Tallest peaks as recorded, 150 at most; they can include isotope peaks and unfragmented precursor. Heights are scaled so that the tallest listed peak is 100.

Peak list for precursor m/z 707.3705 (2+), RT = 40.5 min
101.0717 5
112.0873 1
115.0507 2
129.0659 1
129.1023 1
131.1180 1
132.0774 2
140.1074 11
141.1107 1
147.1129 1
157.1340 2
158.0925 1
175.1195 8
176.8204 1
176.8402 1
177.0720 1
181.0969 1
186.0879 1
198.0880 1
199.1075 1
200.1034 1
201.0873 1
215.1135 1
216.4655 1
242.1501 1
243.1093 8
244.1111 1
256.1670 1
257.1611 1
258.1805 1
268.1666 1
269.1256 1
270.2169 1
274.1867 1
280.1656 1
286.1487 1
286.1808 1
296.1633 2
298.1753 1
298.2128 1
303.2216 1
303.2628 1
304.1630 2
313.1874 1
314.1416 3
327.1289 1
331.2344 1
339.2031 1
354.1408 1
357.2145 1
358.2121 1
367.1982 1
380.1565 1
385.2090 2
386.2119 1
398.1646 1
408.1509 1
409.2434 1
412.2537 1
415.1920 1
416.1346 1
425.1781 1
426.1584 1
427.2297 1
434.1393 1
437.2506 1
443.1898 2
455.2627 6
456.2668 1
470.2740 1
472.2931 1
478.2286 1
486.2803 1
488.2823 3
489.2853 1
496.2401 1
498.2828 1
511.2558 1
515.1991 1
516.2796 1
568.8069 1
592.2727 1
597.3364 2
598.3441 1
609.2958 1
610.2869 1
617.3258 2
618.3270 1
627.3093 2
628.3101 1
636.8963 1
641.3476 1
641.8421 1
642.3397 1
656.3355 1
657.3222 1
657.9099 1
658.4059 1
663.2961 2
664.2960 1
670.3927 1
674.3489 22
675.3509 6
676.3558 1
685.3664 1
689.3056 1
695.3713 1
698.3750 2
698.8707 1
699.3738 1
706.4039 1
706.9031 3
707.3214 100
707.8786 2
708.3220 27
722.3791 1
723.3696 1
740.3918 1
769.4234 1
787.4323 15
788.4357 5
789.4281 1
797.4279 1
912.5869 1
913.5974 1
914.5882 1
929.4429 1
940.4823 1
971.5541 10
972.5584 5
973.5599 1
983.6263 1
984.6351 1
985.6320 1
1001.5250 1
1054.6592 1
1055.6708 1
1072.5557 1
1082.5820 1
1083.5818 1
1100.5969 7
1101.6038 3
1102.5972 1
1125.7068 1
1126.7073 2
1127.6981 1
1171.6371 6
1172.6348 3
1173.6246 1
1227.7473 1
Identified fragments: 175.1195: y1, 304.1630: y2, 488.2823: y3, 617.3258: y4, 674.3489: y5, 787.4323: y6, 971.5541: y7, 486.2803: y7^2, 1100.5969: y8, 1171.6371: y9, 115.0507: b2, 243.1093: b3, 443.1898: b5, 627.3093: b6, 740.3918: b7, 158.0925: y1-17, 286.1487: y2-18, 470.2740: y3-18, 656.3355: y5-18, 657.3222: y5-17, 769.4234: y6-18, 1082.5820: y8-18, 641.3476: y10-18^2, 425.1781: b5-18, 426.1584: b5-17, 609.2958: b6-18, 610.2869: b6-17, 722.3791: b7-18, 723.3696: b7-17, 215.1135: a3, 415.1920: a5, 186.0879: internal GQ, 200.1034: internal QA, 201.0873: internal AE, 270.2169: internal K[Propionyl]L-28, 298.2128: internal K[Propionyl]L, 367.1982: internal AEK[Propionyl]-18, 385.2090: internal AEK[Propionyl], 101.0717: imm. Q, 112.0873: imm. R-17, 244.1111: b3 M+1, 386.2119: internal AEK[Propionyl] M+1, 489.2853: y3 M+1, 618.3270: y4 M+1, 628.3101: b6 M+1, 675.3509: y5 M+1, 676.3558: y5 M+2, 788.4357: y6 M+1, 972.5584: y7 M+1, 973.5599: y7 M+2, 1083.5818: y8-18 M+1, 1101.6038: y8 M+1, 1172.6348: y9 M+1
Interpretation: GGQAEK[Propionyl]LGEK[Propionyl]ER, probability 90%
Calculated mass: 1412.7260 Da
Mass error: +0.3 ppm
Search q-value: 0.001
Source protein: Phenylalanine--tRNA ligase alpha subunit (FARSA, Q9Y285)
Residues: 145-156
Taxon: Homo sapiens
Neutral mass: 1412.726 Da

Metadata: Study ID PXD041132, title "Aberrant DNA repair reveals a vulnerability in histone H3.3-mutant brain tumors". The biological material was derived from Homo sapiens. Experimental condition: strain: U2OS; material: cells (histone gel bands from total extract). Protein cleavage by trypsin. MS instrument: Q Exactive HF | fragmentation: HCD.